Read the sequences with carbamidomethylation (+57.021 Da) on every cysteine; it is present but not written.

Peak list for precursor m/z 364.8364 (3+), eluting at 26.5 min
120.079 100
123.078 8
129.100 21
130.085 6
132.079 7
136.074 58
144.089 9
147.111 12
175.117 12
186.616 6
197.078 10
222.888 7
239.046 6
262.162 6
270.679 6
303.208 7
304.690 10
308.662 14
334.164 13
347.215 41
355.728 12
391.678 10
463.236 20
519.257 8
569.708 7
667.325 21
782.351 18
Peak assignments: 120.079 is imm(F), 136.074 is imm(Y), 667.325 is y5, 463.236 is y3, 782.351 is y6, 334.164 is y5²⁺, 175.117 is y1, 391.678 is y6²⁺, 303.208 is y2
Leading candidate: FYDGFCKR
Confidence: firm, 99%
Mods: only the fixed ones | Molecular formula: C50H69N13O13S | Matched intensity: 57% | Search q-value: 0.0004 | Protein's organism: Arabidopsis thaliana | Observed mass: 1091.487 Da | Residues whose order the peaks leave open: F1-Y2, G4-F5

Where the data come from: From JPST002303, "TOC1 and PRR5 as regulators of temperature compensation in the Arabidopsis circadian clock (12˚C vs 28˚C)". Origin (species): Arabidopsis thaliana. Proteins were cut into peptides with trypsin. MS2 spectra: HCD, acquired on Orbitrap Exploris 480.